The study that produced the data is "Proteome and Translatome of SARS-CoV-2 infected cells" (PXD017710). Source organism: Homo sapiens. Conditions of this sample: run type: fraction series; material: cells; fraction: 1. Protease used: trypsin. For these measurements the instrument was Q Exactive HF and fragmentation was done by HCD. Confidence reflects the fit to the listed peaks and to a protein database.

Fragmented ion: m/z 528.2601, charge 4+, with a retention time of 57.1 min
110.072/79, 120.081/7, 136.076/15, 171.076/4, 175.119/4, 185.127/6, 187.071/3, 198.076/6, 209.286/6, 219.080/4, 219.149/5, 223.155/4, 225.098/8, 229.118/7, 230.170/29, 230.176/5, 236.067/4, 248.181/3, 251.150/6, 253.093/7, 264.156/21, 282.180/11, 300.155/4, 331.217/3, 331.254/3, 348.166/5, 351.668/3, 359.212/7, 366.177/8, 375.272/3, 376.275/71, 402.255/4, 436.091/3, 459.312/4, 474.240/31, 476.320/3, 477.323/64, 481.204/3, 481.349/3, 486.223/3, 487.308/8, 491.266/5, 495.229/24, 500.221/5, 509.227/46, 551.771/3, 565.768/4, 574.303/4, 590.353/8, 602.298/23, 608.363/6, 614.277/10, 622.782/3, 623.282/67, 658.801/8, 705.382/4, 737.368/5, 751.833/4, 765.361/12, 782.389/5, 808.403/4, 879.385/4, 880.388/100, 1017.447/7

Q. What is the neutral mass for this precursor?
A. Evaluating 4 × (m/z − 1.00728) gives 2109.011 Da.

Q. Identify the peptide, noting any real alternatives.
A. [+229.1629]-EDQYDHLDAADMTK[+229.1629], probability 99%

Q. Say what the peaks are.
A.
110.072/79 imm. H, 120.081/7 ?, 136.076/15 imm. Y, 171.076/4 ?, 175.119/4 ?, 185.127/6 ?, 187.071/3 int(DA), 198.076/6 ?, 209.286/6 ?, 219.080/4 ?, 219.149/5 ?, 223.155/4 int(HL-CO), 225.098/8 int(DH-CO), 229.118/7 int(LD), 230.170/29 tag ion, 230.176/5 ?, 236.067/4 ?, 248.181/3 ?, 251.150/6 int(HL), 253.093/7 int(DH), 264.156/21 ?, 282.180/11 ?, 300.155/4 int(LDA), 331.217/3 a1, 331.254/3 ?, 348.166/5 ?, 351.668/3 ?, 359.212/7 b1, 366.177/8 int(DHL), 375.272/3 ?, 376.275/71 y1, 402.255/4 ?, 436.091/3 ?, 459.312/4 y2-H2O, 474.240/31 b2, 476.320/3 ?, 477.323/64 y2, 481.204/3 int(DHLD), 481.349/3 ?, 486.223/3 ?, 487.308/8 ?, 491.266/5 ?, 495.229/24 ?, 500.221/5 b6-H2O++, 509.227/46 b6++, 551.771/3 ?, 565.768/4 b7++, 574.303/4 a3, 590.353/8 y3-H2O, 602.298/23 b3, 608.363/6 y3, 614.277/10 b8-H2O++, 622.782/3 ?, 623.282/67 b8++, 658.801/8 b9++, 705.382/4 y4-H2O, 737.368/5 a4, 751.833/4 b11++, 765.361/12 b4, 782.389/5 ?, 808.403/4 ?, 879.385/4 ?, 880.388/100 b5, 1017.447/7 b6

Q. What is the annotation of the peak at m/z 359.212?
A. The annotation at m/z 359.212 is b1, which stands for the first residue (E), charge 1+.

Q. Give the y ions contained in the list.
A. y1, y2 and y3.